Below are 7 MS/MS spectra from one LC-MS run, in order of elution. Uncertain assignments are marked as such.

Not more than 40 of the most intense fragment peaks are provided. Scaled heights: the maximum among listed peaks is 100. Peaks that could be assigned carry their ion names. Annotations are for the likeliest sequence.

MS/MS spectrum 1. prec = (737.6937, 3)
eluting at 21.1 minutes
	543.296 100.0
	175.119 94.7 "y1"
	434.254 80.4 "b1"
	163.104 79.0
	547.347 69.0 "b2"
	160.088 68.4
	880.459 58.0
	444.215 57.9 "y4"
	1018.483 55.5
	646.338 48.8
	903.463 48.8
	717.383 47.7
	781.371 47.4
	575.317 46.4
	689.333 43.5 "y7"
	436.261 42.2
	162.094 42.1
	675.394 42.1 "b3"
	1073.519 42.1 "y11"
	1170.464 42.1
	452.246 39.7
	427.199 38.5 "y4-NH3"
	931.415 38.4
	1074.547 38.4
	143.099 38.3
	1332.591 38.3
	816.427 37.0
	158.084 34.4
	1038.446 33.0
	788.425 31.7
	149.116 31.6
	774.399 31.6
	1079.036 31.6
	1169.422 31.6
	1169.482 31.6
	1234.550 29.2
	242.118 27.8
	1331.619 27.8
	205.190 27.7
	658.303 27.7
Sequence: [iTRAQ8plex]-EIQM[Oxidation]TQSPSSLSASPGDR
ID confidence: 0.90

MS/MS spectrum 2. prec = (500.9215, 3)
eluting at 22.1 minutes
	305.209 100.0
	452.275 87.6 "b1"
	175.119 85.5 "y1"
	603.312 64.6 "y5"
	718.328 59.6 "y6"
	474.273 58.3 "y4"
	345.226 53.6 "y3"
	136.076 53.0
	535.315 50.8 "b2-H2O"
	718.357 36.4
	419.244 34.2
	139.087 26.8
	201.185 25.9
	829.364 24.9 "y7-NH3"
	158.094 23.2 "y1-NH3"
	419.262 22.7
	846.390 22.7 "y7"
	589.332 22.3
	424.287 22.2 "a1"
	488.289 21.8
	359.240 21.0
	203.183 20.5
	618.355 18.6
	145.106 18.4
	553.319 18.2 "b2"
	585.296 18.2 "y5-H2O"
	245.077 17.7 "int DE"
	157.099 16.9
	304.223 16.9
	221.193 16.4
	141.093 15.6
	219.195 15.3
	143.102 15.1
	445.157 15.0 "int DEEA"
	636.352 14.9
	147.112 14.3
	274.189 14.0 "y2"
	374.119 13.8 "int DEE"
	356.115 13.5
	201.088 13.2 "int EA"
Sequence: [iTRAQ8plex]-FTTQDEEAVR selected as M+1
ID confidence: 0.90
Other contenders: [iTRAQ8plex]-NSQDYTEALR (0.05)
Different peptides fit this precursor.

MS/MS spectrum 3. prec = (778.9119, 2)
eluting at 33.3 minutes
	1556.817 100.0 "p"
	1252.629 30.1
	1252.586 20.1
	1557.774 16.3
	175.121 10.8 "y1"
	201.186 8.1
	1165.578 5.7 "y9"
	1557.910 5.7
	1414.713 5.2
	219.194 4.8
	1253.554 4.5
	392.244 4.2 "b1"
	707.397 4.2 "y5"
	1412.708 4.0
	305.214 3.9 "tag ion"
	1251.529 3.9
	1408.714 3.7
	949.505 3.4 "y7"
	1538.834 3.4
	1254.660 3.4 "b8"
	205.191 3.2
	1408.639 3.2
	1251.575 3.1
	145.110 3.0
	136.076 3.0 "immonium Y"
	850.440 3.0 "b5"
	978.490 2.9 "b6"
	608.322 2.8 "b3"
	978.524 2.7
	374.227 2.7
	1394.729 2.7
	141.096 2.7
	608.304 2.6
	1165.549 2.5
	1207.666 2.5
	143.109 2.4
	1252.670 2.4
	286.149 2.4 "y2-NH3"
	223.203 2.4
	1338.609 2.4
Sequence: [iTRAQ8plex]-SSELEQYLQR
ID confidence: 0.99

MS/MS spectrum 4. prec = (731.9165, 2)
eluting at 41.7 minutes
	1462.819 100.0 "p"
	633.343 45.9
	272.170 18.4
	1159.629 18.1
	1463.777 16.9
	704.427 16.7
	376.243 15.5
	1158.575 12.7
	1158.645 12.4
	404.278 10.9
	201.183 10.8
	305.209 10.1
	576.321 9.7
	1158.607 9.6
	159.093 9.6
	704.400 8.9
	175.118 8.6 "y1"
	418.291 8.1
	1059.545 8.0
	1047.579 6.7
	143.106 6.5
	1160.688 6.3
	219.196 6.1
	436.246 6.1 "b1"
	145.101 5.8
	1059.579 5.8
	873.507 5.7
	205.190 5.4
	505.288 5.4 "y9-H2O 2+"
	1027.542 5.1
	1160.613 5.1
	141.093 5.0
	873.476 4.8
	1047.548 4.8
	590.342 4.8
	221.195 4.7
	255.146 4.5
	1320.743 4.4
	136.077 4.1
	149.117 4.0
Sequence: [iTRAQ8plex]-MLSLPEELAR
ID confidence: 0.60

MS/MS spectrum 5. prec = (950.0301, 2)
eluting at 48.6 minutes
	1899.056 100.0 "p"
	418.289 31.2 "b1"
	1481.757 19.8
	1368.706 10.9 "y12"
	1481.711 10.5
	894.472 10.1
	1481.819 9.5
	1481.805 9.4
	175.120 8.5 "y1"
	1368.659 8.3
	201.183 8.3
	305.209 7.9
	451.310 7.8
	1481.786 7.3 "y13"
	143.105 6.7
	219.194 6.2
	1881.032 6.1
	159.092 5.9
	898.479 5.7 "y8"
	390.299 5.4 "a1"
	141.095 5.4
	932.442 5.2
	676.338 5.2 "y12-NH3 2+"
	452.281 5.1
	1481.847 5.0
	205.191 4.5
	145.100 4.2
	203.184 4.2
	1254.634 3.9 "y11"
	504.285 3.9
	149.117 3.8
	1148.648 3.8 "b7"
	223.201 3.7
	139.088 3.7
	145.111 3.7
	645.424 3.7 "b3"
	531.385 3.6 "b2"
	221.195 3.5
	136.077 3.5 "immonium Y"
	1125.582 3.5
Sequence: [iTRAQ8plex]-ILNENLFYVSGIGR
ID confidence: 0.90

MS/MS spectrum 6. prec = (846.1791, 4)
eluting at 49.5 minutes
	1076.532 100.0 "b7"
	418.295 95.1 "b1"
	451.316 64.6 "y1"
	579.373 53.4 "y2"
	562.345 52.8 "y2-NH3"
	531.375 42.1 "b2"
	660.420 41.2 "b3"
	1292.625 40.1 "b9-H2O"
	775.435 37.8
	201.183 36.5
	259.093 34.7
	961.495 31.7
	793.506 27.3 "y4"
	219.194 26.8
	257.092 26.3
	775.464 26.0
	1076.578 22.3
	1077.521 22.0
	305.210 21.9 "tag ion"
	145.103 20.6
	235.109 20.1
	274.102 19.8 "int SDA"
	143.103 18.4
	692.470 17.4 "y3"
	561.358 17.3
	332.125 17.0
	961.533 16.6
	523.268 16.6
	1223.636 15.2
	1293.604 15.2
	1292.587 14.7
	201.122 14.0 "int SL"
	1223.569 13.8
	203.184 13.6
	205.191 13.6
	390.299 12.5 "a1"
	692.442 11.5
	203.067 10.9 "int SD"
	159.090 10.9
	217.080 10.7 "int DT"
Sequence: [iTRAQ8plex]-LLEDGEDFSLSDALDTSNSFQTIQK[iTRAQ8plex]
ID confidence: 0.90

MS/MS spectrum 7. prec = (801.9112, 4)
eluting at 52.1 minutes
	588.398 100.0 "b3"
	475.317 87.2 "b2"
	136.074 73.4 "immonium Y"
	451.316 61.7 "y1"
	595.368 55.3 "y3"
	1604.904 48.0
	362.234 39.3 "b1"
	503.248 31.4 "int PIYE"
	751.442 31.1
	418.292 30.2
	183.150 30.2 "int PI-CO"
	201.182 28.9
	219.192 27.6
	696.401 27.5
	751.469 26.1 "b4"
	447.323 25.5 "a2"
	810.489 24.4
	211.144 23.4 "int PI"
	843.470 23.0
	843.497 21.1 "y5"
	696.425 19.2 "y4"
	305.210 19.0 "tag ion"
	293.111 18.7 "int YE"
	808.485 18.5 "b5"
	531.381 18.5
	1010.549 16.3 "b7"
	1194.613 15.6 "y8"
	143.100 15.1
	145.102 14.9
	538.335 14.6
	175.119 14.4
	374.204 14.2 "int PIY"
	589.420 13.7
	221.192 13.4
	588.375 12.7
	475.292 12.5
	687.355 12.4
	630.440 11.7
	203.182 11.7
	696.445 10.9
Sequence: [iTRAQ8plex]-GIIYGSDGQEAPIYELTSYFTGSK[iTRAQ8plex]
ID confidence: 0.90

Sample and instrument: Sample source (organism): Felis catus. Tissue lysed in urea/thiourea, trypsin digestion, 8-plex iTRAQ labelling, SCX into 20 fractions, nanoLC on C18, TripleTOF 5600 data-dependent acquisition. Conditions of this sample: time: 7 days post-infection. The sample was digested using trypsin. Data acquired on TripleTOF 5600.